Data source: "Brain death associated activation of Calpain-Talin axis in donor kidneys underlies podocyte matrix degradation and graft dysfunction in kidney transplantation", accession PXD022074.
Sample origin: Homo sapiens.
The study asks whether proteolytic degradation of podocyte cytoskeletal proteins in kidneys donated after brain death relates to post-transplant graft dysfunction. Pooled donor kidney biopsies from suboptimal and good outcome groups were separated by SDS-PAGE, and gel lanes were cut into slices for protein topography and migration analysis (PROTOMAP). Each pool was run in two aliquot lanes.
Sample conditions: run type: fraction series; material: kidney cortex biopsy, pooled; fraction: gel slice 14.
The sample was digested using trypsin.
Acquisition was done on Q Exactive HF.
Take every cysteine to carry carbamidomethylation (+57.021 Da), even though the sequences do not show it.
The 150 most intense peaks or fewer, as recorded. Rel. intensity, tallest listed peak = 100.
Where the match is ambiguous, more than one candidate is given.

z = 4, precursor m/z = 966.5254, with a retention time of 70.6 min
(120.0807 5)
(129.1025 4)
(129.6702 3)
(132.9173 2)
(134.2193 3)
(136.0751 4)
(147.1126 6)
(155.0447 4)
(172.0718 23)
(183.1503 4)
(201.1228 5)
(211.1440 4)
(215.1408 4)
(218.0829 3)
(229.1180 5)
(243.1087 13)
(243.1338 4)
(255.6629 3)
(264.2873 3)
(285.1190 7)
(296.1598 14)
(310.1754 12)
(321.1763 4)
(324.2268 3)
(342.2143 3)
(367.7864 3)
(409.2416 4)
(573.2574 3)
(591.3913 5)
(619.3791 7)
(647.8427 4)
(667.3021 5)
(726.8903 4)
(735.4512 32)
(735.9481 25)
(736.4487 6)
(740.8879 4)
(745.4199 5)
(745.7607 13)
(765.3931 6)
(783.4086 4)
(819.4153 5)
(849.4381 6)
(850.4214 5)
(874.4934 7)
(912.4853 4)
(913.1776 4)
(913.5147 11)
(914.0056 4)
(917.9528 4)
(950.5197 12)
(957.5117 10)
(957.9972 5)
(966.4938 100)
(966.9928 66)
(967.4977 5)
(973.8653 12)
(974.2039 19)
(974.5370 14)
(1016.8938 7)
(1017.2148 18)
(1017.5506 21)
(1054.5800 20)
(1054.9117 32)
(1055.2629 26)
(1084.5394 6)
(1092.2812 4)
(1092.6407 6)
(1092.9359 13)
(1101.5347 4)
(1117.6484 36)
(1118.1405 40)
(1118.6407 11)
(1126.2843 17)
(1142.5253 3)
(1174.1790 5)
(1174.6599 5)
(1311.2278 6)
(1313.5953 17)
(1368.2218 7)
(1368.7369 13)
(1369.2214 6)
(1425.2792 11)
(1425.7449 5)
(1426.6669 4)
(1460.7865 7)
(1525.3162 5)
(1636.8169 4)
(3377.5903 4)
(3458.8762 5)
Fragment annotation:
129.1025	y1-H2O
136.0751	imm(Y)
147.1126	y1
155.0447	b2-NH3
172.0718	b2
243.1087	b3
296.1598	int(PPT)
310.1754	y2
324.2268	int(ILP)
409.2416	y3
735.4512	y12²⁺
735.9481	y12²⁺ iso1
736.4487	y12²⁺ iso2
745.4199	y19³⁺
912.4853	y23³⁺
973.8653	y25³⁺
974.2039	y25³⁺ iso1
974.5370	y25³⁺ iso2
1016.8938	y26³⁺
1054.5800	y27³⁺
1054.9117	y27³⁺ iso1
1092.2812	y28³⁺
1117.6484	y19²⁺
1118.1405	y19²⁺ iso1
1118.6407	y19²⁺ iso2
1174.1790	y20²⁺
1368.2218	y23²⁺
3458.8762	y30-H2O
Best candidate: GNASGTTLLEALDCILPPTRPTDKPLRLPLQDVYK - 90%
Modifications: only the fixed ones; Chemical formula: C171H284N46O53S; Precursor mass error: +1.6 ppm; Cleavages seen: 13 of 34; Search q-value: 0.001